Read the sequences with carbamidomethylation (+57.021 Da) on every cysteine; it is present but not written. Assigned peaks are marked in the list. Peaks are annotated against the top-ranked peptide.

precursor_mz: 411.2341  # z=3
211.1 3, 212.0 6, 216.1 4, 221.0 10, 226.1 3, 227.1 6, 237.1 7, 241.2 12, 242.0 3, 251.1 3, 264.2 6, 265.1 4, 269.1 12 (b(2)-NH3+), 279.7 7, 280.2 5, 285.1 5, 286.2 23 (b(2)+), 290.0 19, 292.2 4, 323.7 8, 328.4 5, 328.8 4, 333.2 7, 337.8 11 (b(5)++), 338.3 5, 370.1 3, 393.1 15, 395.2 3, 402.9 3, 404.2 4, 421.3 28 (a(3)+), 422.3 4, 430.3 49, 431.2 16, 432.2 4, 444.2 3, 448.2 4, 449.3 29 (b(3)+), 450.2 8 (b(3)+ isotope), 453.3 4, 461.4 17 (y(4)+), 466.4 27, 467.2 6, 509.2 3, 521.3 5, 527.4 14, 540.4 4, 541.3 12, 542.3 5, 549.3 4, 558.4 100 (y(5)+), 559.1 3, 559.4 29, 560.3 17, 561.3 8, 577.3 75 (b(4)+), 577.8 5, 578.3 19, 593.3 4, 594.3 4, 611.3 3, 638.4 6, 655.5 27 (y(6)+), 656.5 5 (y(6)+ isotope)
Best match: REYKPPGTRK
Confidence: almost certain, 99%
Mods: none
Theoretical neutral mass: 1230.6833 Da
Mass error: -2.3 ppm
Protein: Dual specificity tyrosine-phosphorylation-regulated kinase 1A (DYRK1A, Q13627)
Protein positions: 413-422
Taxon: Homo sapiens
Residues whose order the peaks leave open: R1-E2, G7-K10

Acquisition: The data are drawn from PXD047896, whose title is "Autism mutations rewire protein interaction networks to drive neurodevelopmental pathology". The biological source of the sample is Homo sapiens. Sample details: method: Orbitrap Fusion Lumos, label-free. Proteolytic enzyme: trypsin. Fragmentation | HCD. Low-resolution MS/MS; allow 0.5 m/z on fragment masses.